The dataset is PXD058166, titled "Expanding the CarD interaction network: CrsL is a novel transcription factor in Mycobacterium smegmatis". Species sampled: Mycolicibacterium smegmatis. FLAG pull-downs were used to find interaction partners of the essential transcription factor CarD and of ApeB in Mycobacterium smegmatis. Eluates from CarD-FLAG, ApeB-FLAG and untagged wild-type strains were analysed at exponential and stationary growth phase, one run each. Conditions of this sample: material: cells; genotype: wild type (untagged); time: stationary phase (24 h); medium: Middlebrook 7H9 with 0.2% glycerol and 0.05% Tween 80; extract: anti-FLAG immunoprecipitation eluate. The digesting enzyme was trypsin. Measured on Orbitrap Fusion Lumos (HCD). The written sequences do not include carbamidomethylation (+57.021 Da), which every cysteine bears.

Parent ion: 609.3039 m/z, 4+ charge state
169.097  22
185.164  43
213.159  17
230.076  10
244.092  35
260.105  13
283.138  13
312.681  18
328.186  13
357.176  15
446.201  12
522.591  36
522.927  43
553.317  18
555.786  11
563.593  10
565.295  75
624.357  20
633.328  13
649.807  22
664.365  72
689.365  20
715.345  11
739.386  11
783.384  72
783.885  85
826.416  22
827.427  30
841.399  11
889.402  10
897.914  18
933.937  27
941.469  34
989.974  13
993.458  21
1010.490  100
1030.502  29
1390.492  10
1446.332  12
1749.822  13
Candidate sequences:
1) VLDQLANDPAVHMGFSDAGAHLR (0.99)
Chemical formula: C105H164N32O33S
Precursor mass error: +0.2 ppm
Explained intensity: 50%
Bonds covered: 11 of 22
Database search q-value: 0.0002
Source protein: D-amino acid aminohydrolase (MSMEI_5982, I7FMA8)
Protein positions: 434-456
Fragment ions:
169.097  22 = unknown
185.164  43 = a2
213.159  17 = b2
230.076  10 = unknown
244.092  35 = internal DAG
260.105  13 = unknown
283.138  13 = unknown
312.681  18 = y6++
328.186  13 = b3
357.176  15 = internal LDQ
446.201  12 = unknown
522.591  36 = y15+++
522.927  43 = y15+++ M+1
553.317  18 = y5
555.786  11 = unknown
563.593  10 = unknown
565.295  75 = unknown
624.357  20 = y6
633.328  13 = unknown
649.807  22 = y12++
664.365  72 = unknown
689.365  20 = unknown
715.345  11 = unknown
739.386  11 = y7
783.384  72 = y15++
783.885  85 = y15++ M+1
826.416  22 = y8
827.427  30 = unknown
841.399  11 = unknown
889.402  10 = y17-NH3++
897.914  18 = y17++
933.937  27 = unknown
941.469  34 = unknown
989.974  13 = y19++
993.458  21 = unknown
1010.490  100 = unknown
1030.502  29 = y10
1390.492  10 = unknown
1446.332  12 = unknown
1749.822  13 = unknown